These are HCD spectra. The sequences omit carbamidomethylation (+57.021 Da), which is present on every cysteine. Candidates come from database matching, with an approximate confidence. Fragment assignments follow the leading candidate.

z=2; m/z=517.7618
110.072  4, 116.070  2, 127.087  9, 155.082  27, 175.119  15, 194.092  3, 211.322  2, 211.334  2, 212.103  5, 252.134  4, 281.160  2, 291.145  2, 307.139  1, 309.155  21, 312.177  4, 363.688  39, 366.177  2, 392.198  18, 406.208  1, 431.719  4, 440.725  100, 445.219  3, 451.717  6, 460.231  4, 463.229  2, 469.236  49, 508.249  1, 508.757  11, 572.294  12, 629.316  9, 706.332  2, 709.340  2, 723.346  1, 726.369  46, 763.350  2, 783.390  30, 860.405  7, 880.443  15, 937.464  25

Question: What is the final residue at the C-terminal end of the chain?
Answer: R = arginine.

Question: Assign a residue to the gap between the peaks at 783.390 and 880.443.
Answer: Gap: 97.053 | Match: proline (P) | Residue mass: 97.053

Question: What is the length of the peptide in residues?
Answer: A total of 10 residues.

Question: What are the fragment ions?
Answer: imm H (110.072); a2 (127.087); b2 (155.082); y1 (175.119); int GPG (212.103); b3 (252.134); a4 (281.160); b4-H2O (291.145); b4 (309.155); y2 (312.177); y6^2+ (363.688); y7^2+ (392.198); b5 (406.208); y8^2+ (440.725); b6-H2O (445.219); b6 (463.229); y9^2+ (469.236); parent-H2O^2+ (508.757); y4 (572.294); y5 (629.316); y6-NH3 (709.340); b8 (723.346); y6 (726.369); y7 (783.390); b9 (860.405); y8 (880.443); y9 (937.464)

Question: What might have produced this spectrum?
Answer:
- PGPGPGPYHR (0.99)

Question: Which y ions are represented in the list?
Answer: y1, y2, y4, y5, y6, y7, y8 and y9.

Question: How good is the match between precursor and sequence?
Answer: Theoretical m/z 517.7620; mass error -0.3 ppm.

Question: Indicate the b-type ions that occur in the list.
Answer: b2, b3, b4, b5, b6, b8 and b9.